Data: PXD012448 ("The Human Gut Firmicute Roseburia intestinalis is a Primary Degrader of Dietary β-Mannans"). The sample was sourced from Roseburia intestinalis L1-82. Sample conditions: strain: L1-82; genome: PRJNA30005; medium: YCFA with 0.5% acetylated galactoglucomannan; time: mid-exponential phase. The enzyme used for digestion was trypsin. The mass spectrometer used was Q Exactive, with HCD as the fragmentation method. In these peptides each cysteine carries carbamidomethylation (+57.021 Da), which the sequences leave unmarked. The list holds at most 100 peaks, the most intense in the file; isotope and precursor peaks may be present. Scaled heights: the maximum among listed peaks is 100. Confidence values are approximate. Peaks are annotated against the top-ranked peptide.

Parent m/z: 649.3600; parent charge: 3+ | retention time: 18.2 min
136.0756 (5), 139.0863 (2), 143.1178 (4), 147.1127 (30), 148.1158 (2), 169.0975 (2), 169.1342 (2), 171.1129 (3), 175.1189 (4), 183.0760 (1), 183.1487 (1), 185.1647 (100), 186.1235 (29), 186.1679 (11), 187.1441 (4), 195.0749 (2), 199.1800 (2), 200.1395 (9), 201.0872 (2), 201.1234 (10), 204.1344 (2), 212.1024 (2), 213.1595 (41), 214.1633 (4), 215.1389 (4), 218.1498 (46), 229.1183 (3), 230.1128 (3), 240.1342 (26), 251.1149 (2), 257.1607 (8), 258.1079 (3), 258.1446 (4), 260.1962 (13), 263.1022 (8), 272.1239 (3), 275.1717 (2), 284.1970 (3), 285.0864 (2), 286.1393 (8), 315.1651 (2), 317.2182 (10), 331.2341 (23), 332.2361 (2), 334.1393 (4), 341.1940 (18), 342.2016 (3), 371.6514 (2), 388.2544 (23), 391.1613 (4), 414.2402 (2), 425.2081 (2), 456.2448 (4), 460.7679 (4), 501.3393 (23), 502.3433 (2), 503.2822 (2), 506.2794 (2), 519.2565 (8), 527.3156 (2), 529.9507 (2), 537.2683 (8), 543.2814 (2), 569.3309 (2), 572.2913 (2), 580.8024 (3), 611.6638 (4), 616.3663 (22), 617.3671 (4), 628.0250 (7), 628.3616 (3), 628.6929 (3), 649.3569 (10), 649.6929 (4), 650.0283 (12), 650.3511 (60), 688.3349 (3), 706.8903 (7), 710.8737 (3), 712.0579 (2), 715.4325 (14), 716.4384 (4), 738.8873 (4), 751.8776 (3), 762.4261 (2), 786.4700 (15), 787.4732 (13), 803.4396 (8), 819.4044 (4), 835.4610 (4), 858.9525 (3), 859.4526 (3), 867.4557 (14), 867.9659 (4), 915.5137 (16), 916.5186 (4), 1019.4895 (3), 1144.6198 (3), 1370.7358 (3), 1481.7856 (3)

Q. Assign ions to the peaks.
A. y1 (147.1127), y2 (218.1498), y3 (331.2341), y5 (501.3393), y6 (616.3663), y7 (715.4325), y8 (786.4700), y9 (915.5137), y11 (1144.6198), y14(2+) (738.8873), y16(2+) (867.4557), y17(3+) (611.6638), b2 (213.1595), b3 (342.2016), b5 (527.3156), b10(2+) (580.8024), b14(2+) (751.8776), y2-H2O (200.1395), y2-NH3 (201.1234), y14-CH4SO(2+) (706.8903), y16-CH4SO(2+) (835.4610), y16-NH3(2+) (858.9525), b10-NH3(2+) (572.2913), a2 (185.1647), precursor-CH4SO(3+) (628.0250), precursor(3+) (649.3569), int AV-CO (143.1178), int AV (171.1129), int EA-H2O (183.0760), int KG (186.1235), int EA (201.0872), int TQ-H2O (212.1024), int VE (229.1183), int TQ (230.1128), int EK-H2O (240.1342), int QE (258.1079), int EK (258.1446), int VDG (272.1239), int GIL (284.1970), int AVD (286.1393), int EKG (315.1651), y1 iso1 (148.1158), a2 iso1 (186.1679), b2 iso1 (214.1633), y3 iso1 (332.2361), y5 iso1 (502.3433), y6 iso1 (617.3671), precursor-CH4SO(3+) iso1 (628.3616), precursor-CH4SO(3+) iso2 (628.6929), precursor(3+) iso1 (649.6929), y7 iso1 (716.4384), y8 iso1 (787.4732), y16-NH3(2+) iso1 (859.4526), y9 iso1 (916.5186)

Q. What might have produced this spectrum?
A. LVEKGKM[+15.9949]TQEAVDGILAK
Conf.: 99%